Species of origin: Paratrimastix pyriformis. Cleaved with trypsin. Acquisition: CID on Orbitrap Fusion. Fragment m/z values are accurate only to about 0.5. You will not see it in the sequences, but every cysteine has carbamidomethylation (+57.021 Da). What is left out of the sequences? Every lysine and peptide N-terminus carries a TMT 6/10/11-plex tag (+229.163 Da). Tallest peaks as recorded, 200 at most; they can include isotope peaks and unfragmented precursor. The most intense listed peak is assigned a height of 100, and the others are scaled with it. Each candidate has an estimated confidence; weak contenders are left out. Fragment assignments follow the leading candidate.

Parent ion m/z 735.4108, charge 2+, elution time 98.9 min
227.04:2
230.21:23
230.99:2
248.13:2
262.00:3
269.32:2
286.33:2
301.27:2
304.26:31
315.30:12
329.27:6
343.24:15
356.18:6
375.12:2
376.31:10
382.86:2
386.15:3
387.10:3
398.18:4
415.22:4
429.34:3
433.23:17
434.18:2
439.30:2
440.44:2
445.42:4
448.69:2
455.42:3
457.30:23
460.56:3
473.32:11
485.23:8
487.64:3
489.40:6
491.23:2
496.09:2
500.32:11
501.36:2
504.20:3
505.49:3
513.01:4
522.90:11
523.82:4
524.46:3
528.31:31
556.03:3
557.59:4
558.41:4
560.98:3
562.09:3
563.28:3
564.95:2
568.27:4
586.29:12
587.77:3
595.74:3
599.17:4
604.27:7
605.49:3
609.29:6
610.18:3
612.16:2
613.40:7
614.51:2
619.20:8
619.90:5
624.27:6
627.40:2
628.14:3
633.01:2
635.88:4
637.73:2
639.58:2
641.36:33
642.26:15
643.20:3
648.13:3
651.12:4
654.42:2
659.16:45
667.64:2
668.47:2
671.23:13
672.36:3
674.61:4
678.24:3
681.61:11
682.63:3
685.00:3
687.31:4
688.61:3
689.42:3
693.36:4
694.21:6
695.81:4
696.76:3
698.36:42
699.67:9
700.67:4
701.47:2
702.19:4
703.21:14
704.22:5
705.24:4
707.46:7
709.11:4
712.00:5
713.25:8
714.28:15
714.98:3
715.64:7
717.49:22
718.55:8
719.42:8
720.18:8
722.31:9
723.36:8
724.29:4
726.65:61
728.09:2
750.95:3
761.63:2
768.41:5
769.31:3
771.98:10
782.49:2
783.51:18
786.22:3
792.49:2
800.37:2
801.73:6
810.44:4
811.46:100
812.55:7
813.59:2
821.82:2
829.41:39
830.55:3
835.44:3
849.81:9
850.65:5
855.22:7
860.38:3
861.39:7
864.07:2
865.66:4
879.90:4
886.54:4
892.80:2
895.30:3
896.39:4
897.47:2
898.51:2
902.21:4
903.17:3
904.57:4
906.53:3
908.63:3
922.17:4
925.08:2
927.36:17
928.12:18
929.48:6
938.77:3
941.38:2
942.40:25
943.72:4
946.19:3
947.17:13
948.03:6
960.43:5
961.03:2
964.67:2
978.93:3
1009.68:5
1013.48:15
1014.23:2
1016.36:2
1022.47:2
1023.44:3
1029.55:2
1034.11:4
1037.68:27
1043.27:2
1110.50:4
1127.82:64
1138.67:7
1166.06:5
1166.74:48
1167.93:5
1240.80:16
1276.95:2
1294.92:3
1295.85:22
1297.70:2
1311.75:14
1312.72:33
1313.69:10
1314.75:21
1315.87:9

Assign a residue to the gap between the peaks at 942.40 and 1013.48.
With a residue mass of 71.04, alanine (A) matches the gap of 71.08.

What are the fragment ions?
304.26 y2 | 315.30 a1 | 343.24 b1 | 429.34 a2 | 433.23 y3 | 434.18 y3 iso1 | 439.30 b2-18 | 457.30 b2 | 500.32 a3 | 528.31 b3 | 641.36 b4 | 642.26 b4 iso1 | 659.16 y5 | 698.36 b5 | 726.65 precursor-18(2+) | 783.51 a6 | 811.46 b6 | 812.55 b6 iso1 | 829.41 y7 | 830.55 y7 iso1 | 908.63 b7 | 942.40 y8 | 1013.48 y9 | 1037.68 b8 | 1127.82 y10 | 1166.74 b9 | 1167.93 b9 iso1 | 1295.85 b10

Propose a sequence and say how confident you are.
INALGLPEEER
Probability: 99%
Alternative assignments: nothing close